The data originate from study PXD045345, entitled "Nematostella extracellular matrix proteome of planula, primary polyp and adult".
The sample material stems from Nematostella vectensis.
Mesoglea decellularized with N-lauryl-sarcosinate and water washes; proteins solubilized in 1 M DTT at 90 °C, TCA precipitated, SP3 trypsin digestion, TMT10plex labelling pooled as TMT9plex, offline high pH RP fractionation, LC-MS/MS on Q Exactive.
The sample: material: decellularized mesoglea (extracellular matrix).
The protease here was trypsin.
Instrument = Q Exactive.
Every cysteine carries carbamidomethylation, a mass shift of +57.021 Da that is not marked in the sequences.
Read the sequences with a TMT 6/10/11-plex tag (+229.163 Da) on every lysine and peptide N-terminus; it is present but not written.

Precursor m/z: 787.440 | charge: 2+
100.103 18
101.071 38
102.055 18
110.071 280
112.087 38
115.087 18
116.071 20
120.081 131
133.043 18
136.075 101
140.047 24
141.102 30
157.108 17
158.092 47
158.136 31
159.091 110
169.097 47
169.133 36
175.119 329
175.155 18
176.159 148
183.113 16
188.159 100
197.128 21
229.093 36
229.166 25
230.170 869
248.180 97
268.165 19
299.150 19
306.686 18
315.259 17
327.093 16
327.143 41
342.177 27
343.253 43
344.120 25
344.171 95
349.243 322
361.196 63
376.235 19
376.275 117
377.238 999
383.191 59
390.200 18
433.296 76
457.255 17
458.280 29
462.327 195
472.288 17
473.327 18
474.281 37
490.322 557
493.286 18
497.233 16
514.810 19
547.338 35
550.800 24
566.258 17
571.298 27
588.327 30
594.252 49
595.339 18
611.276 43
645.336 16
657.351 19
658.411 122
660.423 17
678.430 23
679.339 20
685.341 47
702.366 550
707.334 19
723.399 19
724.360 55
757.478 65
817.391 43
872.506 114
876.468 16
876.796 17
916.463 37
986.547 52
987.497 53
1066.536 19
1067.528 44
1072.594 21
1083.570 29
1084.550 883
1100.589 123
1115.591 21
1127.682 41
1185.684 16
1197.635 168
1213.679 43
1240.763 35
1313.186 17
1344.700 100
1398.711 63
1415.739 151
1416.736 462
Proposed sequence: FIPAVDNNIWR, near certain
Modified residues: only the fixed ones
Share of listed intensity explained: 71%
Cleavages seen: 10 of 10
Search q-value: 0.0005
Assigned peaks:
175.12,y1 +R
361.20,y2 +W
474.28,y3 +I
588.33,y4 +N
702.37,y5 +N
817.39,y6 +D
916.46,y7 +V
987.50,y8 +A
1084.55,y9 +P
1197.64,y10 +I
377.24,b1 +F
490.32,b2 +I
658.41,b4 +PA
757.48,b5 +V
872.51,b6 +D
986.55,b7 +N
1100.59,b8 +N
1213.68,b9 +I
157.11,y1-H2O
158.09,y1-NH3
344.17,y2-NH3
457.26,y3-NH3
571.30,y4-NH3
685.34,y5-NH3
1066.54,y9-H2O
1067.53,y9-NH3
1083.57,b8-NH3
349.24,a1
462.33,a2
1072.59,a8
1185.68,a9
141.10,internal PA-CO
169.10,internal PA
229.09,internal NN
268.17,internal PAV
342.18,internal NNI
344.12,internal DNN
383.19,internal PAVD
497.23,internal PAVDN
611.28,internal PAVDNN
112.09,R-NH3 immonium
120.08,F immonium
159.09,W immonium
230.17,cleaved tag